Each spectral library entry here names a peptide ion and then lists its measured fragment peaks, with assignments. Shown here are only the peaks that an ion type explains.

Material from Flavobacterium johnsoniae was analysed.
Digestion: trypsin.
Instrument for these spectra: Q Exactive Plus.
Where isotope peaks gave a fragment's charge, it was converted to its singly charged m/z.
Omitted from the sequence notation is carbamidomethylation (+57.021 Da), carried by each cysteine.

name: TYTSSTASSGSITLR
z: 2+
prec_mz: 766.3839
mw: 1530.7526
moz: [175.118, 237.122, 265.118, 733.410, 820.447, 891.479, 1079.572, 1166.586]
abundance: [4102, 9502, 4460, 3855, 10000, 7271, 4561, 6050]
label: ["y1+", "a2+", "b2+", "y7+", "y8+", "y9+", "y11+", "y12+"]
Confidence: 0.99